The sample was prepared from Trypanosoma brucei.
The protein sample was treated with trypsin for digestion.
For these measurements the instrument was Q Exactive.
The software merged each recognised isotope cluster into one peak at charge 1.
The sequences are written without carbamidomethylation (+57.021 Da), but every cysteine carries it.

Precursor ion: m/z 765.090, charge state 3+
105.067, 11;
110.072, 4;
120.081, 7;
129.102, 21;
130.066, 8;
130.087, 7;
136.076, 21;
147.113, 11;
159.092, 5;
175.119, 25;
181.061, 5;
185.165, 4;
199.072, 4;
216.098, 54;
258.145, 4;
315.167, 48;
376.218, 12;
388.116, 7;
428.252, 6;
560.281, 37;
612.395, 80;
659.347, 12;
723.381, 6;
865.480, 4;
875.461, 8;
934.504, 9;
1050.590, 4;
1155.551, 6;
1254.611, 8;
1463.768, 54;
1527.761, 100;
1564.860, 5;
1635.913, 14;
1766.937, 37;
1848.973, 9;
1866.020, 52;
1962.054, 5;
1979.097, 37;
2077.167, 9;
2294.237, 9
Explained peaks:
175.119: y1
612.395: y5
1564.860: y14
1635.913: y15
1766.937: y16
1866.020: y17
1979.097: y18
216.098: b2
315.167: b3
428.252: b4
875.461: y16-NH3++
1848.973: y17-NH3
199.072: b2-NH3
Plausible peptides: {"SQVIVMAATNRPNAIDPALRR": "90%"}
PTMs: none
Molecular formula: C97H169N33O29S
Theoretical neutral mass: 2292.2485 Da
Intensity explained: 49%
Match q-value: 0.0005
Residues the ladder does not order: S1-Q2, A8-D16, P17-R20